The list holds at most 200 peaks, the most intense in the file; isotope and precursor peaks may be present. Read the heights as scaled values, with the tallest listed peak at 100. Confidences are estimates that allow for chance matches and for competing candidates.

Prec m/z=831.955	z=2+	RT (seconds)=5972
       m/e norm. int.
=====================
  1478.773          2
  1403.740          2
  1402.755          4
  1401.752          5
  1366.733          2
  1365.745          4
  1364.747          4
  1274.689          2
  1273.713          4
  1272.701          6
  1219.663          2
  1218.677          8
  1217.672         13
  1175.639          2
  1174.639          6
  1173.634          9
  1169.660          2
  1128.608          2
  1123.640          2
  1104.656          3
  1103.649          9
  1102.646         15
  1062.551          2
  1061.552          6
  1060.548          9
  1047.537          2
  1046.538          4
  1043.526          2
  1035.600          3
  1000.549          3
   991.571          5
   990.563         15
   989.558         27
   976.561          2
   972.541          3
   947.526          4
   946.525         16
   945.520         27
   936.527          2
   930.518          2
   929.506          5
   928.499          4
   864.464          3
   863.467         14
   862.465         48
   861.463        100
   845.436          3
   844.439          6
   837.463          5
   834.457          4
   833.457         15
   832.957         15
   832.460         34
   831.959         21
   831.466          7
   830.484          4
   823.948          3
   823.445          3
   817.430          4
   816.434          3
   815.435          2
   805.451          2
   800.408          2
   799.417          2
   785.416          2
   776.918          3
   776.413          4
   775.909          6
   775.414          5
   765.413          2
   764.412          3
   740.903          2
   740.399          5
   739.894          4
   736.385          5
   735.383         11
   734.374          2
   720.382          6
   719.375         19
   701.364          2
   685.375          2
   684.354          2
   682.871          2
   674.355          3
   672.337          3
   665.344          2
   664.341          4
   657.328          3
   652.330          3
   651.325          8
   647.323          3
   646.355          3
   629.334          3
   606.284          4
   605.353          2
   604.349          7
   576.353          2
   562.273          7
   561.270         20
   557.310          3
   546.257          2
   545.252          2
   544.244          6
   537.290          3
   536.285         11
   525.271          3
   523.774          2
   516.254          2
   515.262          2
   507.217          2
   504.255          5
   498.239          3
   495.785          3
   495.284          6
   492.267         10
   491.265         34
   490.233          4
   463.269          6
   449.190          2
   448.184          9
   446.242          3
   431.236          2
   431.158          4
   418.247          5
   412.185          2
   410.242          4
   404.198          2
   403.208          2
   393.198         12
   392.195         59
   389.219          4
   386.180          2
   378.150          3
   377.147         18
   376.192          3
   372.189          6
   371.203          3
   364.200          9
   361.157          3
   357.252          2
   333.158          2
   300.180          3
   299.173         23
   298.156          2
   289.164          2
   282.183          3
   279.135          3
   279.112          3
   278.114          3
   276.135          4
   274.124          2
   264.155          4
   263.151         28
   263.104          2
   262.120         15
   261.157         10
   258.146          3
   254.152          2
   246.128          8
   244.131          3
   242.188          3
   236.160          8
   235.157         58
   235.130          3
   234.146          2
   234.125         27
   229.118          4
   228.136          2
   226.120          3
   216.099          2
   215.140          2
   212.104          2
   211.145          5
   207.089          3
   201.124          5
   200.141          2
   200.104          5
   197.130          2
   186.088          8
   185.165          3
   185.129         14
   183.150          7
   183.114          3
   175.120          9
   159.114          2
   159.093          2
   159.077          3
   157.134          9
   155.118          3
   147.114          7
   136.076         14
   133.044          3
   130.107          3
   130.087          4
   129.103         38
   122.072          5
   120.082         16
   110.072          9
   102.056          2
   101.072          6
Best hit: LANFDIKPIFTNNR
Confidence in the match: 0.99
Mods: none
Theoretical neutral mass: 1661.8889 Da
Backbone bonds with an ion: 13 of 13
Observed mass: 1661.895 Da
Order taken from the database: none
Matched peaks: 120.082: immonium F, 157.134: a2, 175.120: y1, 185.129: b2, 289.164: y2, 299.173: b3, 300.180: b3 13C, 333.158: ANF internal, 376.192: FDI internal, 377.147: NFD internal, 378.150: NFD internal 13C, 386.180: y3-NH3, 403.208: y3, 418.247: a4, 431.236: y7++, 446.242: b4, 448.184: ANFD internal, 449.190: ANFD internal 13C, 490.233: NFDI internal, 495.284: y8++, 495.785: y8++ 13C, 504.255: y4, 544.244: b5-NH3, 545.252: b5-NH3 13C, 561.270: b5, 562.273: b5 13C, 646.355: a6, 651.325: y5, 652.330: y5 13C, 657.328: b6-NH3, 674.355: b6, 682.871: y11++, 739.894: y12++, 740.399: y12++ 13C, 740.903: y12++ 13C2, 764.412: y6, 765.413: y6 13C, 775.414: y13++, 775.909: y13++ 13C, 776.413: y13++ 13C2, 776.918: y13++ 13C3, 823.445: prec-NH3++, 823.948: prec-NH3++ 13C, 831.959: prec++, 832.460: prec++ 13C, 832.957: prec++ 13C2, 833.457: prec++ 13C3, 844.439: y7-NH3, 845.436: y7-NH3 13C, 861.463: y7, 862.465: y7 13C, 863.467: y7 13C2, 864.464: y7 13C3, 989.558: y8, 990.563: y8 13C, 991.571: y8 13C2, 1102.646: y9, 1103.649: y9 13C, 1104.656: y9 13C2, 1217.672: y10, 1218.677: y10 13C, 1364.747: y11, 1365.745: y11 13C, 1478.773: y12

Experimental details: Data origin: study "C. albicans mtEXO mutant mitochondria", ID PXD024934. This sample is of Candida albicans origin. The study examines how loss of the main mitochondrial RNA-degrading complex (mtEXO) changes the mitochondrial proteome of Candida albicans. Proteins from mitochondria isolated from mutant and control strains were compared by LC-MS/MS. The sample: material: isolated mitochondria; extract: FASP trypsin digest. Proteolysis was carried out with trypsin. Mass spectrometer LTQ Orbitrap Elite, fragmentation HCD.